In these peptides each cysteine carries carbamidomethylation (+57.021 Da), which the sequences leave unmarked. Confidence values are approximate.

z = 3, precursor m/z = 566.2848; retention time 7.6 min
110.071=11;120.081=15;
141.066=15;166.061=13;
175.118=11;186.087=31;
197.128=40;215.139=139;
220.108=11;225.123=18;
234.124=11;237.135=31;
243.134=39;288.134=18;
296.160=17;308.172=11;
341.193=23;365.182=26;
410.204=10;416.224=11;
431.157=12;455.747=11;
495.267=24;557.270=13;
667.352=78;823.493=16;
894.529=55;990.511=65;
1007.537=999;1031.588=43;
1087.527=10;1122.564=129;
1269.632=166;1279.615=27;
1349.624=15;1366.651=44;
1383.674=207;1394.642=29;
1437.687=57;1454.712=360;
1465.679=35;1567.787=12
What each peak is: 120.081 (imm F), 175.118 (y1), 186.087 (int. AN), 215.139 (a2), 225.123 (b2-18), 243.134 (b2), 296.160 (b3-18), 341.193 (int. PSR), 410.204 (b4-18), 416.224 (y4), 455.747 (y9^2), 495.267 (y5-18), 557.270 (b5-18), 667.352 (y7), 990.511 (y10-17), 1007.537 (y10), 1122.564 (y11), 1269.632 (y12), 1366.651 (y13-17), 1383.674 (y13), 1437.687 (y14-17), 1454.712 (y14), 1567.787 (y15)
First choice: ELANFDPSRPGPPSGR - high, 99%
Modifications: none
Molecular formula: C73H113N23O24
Precursor mass error: -0.2 ppm
Share of listed intensity explained: 85%
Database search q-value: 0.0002
Stretches of unproven order: S8-R9, P10-P12, P13-G15

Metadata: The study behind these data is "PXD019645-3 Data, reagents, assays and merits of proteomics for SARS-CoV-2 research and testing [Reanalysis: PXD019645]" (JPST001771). Sample conditions: material: cells. The proteins were cleaved with trypsin. What were the spectra measured on? Orbitrap Fusion Lumos.